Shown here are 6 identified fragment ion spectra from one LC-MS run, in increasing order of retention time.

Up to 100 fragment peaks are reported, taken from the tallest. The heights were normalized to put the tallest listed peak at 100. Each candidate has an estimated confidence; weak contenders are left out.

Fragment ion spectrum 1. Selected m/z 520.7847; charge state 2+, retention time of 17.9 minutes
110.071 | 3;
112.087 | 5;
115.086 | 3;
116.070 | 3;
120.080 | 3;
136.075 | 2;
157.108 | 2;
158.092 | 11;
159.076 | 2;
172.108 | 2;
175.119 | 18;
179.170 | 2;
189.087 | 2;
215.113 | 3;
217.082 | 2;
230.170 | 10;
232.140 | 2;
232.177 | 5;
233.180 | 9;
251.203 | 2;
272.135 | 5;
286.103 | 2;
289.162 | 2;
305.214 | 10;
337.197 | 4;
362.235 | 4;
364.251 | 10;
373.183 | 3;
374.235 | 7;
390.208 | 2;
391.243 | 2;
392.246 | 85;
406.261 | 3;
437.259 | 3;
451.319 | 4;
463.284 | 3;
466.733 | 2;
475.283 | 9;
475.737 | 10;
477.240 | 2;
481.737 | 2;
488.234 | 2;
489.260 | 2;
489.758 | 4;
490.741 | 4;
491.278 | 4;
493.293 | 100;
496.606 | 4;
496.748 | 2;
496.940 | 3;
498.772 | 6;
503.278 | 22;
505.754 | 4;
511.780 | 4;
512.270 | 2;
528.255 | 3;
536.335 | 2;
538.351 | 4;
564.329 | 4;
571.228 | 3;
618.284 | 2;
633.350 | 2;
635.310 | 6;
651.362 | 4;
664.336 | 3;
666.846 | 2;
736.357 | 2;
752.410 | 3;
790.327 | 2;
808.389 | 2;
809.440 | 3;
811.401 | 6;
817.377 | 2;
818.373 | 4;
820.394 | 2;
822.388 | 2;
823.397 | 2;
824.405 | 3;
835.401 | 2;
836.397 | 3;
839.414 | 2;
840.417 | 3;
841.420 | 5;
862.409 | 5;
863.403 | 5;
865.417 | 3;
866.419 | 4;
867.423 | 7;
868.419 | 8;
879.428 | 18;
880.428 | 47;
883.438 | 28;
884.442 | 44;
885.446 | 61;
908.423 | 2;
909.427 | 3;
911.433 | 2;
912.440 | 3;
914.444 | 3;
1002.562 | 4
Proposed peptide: (tmtpro)-TGTSTGGR
Confidence: fairly confident, 90%
Also possible: -
Mass error: -3.3 ppm
Species: Homo sapiens
Neutral mass: 1039.555 Da
Peak annotations:
- y1 +R, 175.119
- y2 +G, 232.140
- y3 +G, 289.162
- y4 +T, 390.208
- y5 +S, 477.240
- y7 +GT, 635.310
- b1 +(tmtpro)-T, 406.261
- b2 +G, 463.284
- b3 +T, 564.329
- b4 +S, 651.362
- b5 +T, 752.410
- y1-H2O, 157.108
- y1-NH3, 158.092
- y2-NH3, 215.113
- y3-NH3, 272.135
- y4-NH3, 373.183
- y7-NH3, 618.284
- b4-H2O, 633.350
- a3, 536.335
- precursor-H2O^2+, 511.780
- precursor-NH3^2+, 512.270
- Imm-R-NH3, 112.087
- cleaved tag, 305.214

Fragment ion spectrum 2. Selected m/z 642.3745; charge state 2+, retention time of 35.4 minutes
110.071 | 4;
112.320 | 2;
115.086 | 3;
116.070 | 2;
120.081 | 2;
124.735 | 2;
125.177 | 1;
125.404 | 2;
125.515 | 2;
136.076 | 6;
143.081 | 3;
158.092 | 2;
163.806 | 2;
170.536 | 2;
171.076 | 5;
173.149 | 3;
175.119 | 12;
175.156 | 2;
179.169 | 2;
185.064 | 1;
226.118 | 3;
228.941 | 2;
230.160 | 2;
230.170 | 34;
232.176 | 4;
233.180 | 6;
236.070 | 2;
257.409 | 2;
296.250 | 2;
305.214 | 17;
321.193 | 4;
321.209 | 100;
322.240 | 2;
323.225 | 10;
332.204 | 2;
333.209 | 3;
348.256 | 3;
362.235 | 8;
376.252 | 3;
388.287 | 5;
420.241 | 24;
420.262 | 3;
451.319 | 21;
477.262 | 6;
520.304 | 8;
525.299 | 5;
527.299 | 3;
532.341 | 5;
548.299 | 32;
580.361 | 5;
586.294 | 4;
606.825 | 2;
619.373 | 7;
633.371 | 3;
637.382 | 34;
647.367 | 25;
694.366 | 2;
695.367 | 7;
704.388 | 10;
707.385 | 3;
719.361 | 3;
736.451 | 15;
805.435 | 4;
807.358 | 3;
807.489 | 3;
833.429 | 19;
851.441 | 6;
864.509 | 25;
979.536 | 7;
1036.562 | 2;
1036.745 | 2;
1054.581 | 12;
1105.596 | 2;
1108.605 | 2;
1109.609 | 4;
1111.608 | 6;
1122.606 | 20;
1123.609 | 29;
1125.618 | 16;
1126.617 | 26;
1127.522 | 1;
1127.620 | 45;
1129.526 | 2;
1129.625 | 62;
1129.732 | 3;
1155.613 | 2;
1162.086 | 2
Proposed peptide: (tmtpro)-DGAVGEK(tmtpro)
Confidence: confident, 99%
Also possible: -
Mass error: -2.6 ppm
Species: Homo sapiens
Neutral mass: 1282.734 Da
Peak annotations:
- y1 +K(tmtpro), 451.319
- y2 +E, 580.361
- y3 +G, 637.382
- y4 +V, 736.451
- y5 +A, 807.489
- y6 +G, 864.509
- b1 +(tmtpro)-D, 420.241
- b2 +G, 477.262
- b3 +A, 548.299
- b4 +V, 647.367
- b5 +G, 704.388
- b6 +E, 833.429
- y3-H2O, 619.373
- a3, 520.304
- a6, 805.435
- precursor-H2O^2+, 633.371
- cleaved tag, 305.214

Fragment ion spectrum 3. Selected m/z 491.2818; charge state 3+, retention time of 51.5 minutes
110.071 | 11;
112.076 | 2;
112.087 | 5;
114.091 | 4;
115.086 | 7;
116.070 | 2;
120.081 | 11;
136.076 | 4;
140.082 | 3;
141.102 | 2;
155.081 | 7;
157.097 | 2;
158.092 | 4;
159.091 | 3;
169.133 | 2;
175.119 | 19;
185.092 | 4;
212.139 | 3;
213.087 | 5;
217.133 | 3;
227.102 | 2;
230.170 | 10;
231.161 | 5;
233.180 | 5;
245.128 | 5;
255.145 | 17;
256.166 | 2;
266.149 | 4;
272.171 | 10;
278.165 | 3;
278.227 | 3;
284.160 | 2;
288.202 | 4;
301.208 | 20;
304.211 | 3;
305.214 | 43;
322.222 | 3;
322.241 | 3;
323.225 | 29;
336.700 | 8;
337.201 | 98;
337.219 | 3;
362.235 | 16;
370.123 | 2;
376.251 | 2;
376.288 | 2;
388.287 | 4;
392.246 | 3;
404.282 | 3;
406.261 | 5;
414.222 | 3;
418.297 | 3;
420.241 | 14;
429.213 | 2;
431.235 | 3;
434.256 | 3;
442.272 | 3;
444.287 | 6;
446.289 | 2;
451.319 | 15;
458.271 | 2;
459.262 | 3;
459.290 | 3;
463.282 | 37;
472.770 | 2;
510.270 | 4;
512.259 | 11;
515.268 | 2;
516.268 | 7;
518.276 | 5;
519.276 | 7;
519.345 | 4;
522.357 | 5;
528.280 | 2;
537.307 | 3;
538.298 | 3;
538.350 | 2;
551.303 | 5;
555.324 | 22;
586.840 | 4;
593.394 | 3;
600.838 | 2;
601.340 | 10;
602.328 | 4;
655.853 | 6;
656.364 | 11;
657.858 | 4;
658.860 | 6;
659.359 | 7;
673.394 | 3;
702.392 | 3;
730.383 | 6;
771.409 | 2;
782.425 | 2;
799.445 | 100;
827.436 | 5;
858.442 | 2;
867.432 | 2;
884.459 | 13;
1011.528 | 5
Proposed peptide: (tmtpro)-RPDPFPSVPR
Confidence: confident, 99%
Also possible: -
Mass error: -2.2 ppm
Species: Homo sapiens
Neutral mass: 1470.824 Da
Peak annotations:
- y1 +R, 175.119
- y2 +P, 272.171
- y4 +SV, 458.271
- y5 +P, 555.324
- y5^2+, 278.165
- y6 +F, 702.392
- y7 +P, 799.445
- y9 +PD, 1011.528
- b1^2+ +(tmtpro)-R, 231.161
- b3 +PD, 673.394
- b3^2+, 337.201
- b5^2+ +PF, 459.262
- b7^2+ +PS, 551.303
- b8^2+ +V, 600.838
- y1-NH3, 158.092
- y2-NH3, 255.145
- y5-NH3, 538.298
- y7-NH3, 782.425
- b3-NH3, 656.364
- PS-CO internal, 157.097
- PS internal, 185.092
- PD internal, 213.087
- PF-CO internal, 217.133
- PF internal, 245.128
- PSV-H2O internal, 266.149
- PSV internal, 284.160
- PFPS internal, 429.213
- PFPSV internal, 528.280
- Imm-R-NH3, 112.087
- Imm-F, 120.081
- cleaved tag, 305.214

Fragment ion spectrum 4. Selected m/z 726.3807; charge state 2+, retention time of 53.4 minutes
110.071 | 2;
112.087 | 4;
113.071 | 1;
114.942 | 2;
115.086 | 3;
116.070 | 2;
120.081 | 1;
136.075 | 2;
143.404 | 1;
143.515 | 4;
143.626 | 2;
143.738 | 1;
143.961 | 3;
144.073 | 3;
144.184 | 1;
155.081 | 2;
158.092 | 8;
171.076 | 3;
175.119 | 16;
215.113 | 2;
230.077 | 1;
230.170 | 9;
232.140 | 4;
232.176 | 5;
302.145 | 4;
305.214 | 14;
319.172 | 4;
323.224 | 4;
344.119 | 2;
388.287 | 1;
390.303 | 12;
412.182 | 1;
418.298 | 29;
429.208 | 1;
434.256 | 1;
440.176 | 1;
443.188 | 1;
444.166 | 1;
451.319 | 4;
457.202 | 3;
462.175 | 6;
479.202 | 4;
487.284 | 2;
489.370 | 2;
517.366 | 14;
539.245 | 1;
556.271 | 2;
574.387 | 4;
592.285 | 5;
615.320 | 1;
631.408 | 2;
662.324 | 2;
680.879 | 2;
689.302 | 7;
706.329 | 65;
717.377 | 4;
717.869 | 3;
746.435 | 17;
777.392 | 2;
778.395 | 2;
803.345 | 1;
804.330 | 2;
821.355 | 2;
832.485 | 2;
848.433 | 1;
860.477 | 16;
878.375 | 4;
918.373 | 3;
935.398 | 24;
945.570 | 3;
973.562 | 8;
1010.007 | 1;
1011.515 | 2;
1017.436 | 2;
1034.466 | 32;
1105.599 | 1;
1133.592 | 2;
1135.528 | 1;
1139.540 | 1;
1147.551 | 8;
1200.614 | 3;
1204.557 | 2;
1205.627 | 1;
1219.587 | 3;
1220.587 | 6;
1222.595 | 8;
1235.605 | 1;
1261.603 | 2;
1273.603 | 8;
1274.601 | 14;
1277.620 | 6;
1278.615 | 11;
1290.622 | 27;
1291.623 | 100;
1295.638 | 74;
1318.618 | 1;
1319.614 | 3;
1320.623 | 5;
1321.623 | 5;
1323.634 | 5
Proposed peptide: (tmtpro)-LVGGDNLC(cam)SGR
Confidence: confident, 99%
Also possible: -
Mass error: -3.8 ppm
Species: Homo sapiens
Neutral mass: 1450.747 Da
Peak annotations:
- y1 +R, 175.119
- y2 +G, 232.140
- y3 +S, 319.172
- y4 +C(cam), 479.202
- y5 +L, 592.285
- y6 +N, 706.329
- y7 +D, 821.355
- y8 +G, 878.375
- y9 +G, 935.398
- y10 +V, 1034.466
- b1 +(tmtpro)-L, 418.298
- b2 +V, 517.366
- b3 +G, 574.387
- b4 +G, 631.408
- b5 +D, 746.435
- b6 +N, 860.477
- b7 +L, 973.562
- b8 +C(cam), 1133.592
- y1-NH3, 158.092
- y2-NH3, 215.113
- y3-NH3, 302.145
- y4-NH3, 462.175
- y6-NH3, 689.302
- y7-H2O, 803.345
- y7-NH3, 804.330
- y9-NH3, 918.373
- y10-NH3, 1017.436
- a1, 390.303
- a2, 489.370
- a6, 832.485
- a7, 945.570
- a8, 1105.599
- precursor-H2O^2+, 717.377
- precursor-NH3^2+, 717.869
- DN internal, 230.077
- GGDN internal, 344.119
- Imm-R-NH3, 112.087
- cleaved tag, 305.214

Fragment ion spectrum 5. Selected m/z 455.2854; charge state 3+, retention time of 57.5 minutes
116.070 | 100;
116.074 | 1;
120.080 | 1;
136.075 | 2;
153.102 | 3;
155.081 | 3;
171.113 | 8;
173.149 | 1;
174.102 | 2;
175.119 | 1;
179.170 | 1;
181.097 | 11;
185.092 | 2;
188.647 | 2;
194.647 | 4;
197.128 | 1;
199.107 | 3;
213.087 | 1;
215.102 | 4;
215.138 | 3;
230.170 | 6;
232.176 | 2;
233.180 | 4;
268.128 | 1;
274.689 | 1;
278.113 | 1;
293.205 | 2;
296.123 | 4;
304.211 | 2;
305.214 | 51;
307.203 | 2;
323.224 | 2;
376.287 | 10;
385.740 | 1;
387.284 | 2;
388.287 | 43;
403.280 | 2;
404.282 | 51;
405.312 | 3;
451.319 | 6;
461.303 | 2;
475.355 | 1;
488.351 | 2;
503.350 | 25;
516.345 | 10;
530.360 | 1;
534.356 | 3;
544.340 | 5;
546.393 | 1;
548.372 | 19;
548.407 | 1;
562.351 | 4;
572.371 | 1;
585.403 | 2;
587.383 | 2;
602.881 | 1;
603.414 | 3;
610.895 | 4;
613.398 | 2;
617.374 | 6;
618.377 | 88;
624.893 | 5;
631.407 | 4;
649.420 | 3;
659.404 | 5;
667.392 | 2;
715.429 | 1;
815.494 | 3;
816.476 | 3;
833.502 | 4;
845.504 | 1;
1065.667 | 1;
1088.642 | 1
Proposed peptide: (tmtpro)-VVDPTK(tmtpro)P
Confidence: confident, 98%
Also possible: -
Mass error: -1.8 ppm
Species: Homo sapiens
Neutral mass: 1362.834 Da
Peak annotations:
- y1 +P, 116.070
- y2 +K(tmtpro), 548.372
- y2^2+, 274.689
- y3 +T, 649.420
- b1 +(tmtpro)-V, 404.282
- b2 +V, 503.350
- b3 +D, 618.377
- b4 +P, 715.429
- b5 +T, 816.476
- b6^2+ +K(tmtpro), 624.893
- y2-H2O, 530.360
- y3-H2O, 631.407
- a1, 376.287
- a2, 475.355
- PT-CO internal, 171.113
- PT-H2O internal, 181.097
- DP-CO internal, 185.092
- PT internal, 199.107
- DP internal, 213.087
- VD internal, 215.102
- TK(tmtpro)-H2O internal, 516.345
- TK(tmtpro) internal, 534.356
- cleaved tag, 305.214

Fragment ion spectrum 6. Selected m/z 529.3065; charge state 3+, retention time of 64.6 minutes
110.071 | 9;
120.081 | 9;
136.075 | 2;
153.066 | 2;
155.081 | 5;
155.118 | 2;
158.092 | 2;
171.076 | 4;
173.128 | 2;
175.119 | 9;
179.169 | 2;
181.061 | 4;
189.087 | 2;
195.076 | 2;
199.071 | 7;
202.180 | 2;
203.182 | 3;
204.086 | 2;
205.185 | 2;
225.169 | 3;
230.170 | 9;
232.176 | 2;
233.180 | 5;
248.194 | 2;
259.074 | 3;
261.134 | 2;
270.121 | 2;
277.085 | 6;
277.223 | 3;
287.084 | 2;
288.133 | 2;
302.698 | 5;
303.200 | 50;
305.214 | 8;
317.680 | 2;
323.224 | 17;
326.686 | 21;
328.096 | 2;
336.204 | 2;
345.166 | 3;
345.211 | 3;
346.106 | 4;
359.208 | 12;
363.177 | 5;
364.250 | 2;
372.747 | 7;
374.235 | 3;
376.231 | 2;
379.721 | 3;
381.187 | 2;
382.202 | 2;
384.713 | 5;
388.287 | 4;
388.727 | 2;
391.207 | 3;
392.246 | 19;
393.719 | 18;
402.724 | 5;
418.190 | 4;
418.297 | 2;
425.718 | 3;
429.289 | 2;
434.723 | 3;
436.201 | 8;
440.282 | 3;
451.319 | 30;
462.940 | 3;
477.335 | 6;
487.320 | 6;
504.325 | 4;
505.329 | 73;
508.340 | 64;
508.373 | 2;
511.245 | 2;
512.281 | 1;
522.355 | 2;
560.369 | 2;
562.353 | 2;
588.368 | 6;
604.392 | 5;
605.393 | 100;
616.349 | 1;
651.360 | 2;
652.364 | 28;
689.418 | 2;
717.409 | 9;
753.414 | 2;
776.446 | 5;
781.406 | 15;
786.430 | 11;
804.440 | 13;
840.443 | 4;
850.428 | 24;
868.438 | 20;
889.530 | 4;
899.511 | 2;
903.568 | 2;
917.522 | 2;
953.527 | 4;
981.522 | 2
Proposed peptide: (tmtpro)-SLM(ox)ESLPGK(tmtpro)
Confidence: confident, 99%
Also possible: -
Mass error: -4.1 ppm
Species: Homo sapiens
Neutral mass: 1584.898 Da
Peak annotations:
- y1 +K(tmtpro), 451.319
- y2 +G, 508.340
- y3 +P, 605.393
- y3^2+, 303.200
- b1 +(tmtpro)-S, 392.246
- b2 +L, 505.329
- b3 +M(ox), 652.364
- b4 +E, 781.406
- b5 +S, 868.438
- b6 +L, 981.522
- y3-NH3, 588.368
- y6-NH3, 917.522
- b2-H2O, 487.320
- b4-CH4SO, 717.409
- b5-CH4SO, 804.440
- b5-H2O, 850.428
- a1, 364.250
- a2, 477.335
- a4, 753.414
- a5, 840.443
- a6, 953.527
- PG internal, 155.081
- M(ox)E-H2O internal, 259.074
- M(ox)E internal, 277.085
- cleaved tag, 305.214

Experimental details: The sample originates from Homo sapiens. The protease used was trypsin. Instrument and fragmentation method: Orbitrap Exploris 480, HCD.